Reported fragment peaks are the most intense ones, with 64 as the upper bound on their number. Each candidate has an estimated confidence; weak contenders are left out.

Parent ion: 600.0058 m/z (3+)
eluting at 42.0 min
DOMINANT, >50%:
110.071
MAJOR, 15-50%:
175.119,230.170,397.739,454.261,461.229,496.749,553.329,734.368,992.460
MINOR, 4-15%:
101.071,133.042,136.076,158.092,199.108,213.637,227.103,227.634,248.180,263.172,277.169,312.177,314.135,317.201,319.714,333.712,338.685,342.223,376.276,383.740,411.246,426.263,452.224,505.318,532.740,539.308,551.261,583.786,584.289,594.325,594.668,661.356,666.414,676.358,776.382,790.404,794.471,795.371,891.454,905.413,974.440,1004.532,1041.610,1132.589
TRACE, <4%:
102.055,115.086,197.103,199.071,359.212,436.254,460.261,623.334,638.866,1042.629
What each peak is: 175.119 is y1 +R | 312.177 is y2 +H | 411.246 is y3 +V | 539.308 is y4 +Q | 676.358 is y5 +H | 338.685 is y5²⁺ | 790.404 is y6 +N | 891.454 is y7 +T | 1004.532 is y8 +L | 1132.589 is y9 +Q | 317.201 is b1 +(+229.16)-S | 454.261 is b2 +H | 227.634 is b2²⁺ | 553.329 is b3 +V | 277.169 is b3²⁺ | 666.414 is b4 +L | 333.712 is b4²⁺ | 794.471 is b5 +Q | 397.739 is b5²⁺ | 158.092 is y1-NH3 | 436.254 is b2-H2O | 426.263 is a2 | 594.325 is parent-NH3³⁺ | 101.071 is immonium Q | 110.071 is immonium H | 230.170 is tag ion
Likeliest peptide: (+229.16)-SHVLQLTNHQVHR (0.99)
Precursor error: -0.3 ppm | Bonds covered: 12 of 12 | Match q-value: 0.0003 | Neutral mass: 1796.996 Da

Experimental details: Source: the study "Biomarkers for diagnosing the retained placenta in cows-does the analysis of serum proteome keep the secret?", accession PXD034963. Sampled organism(s): Bos taurus. Sample details: material: serum; time: 12-24 h after calving; mixed groups: retained placenta and physiologic puerperium samples plus pooled internal standard. Proteins were cut into peptides with trypsin. The mass spectrometer used for acquisition was Q Exactive.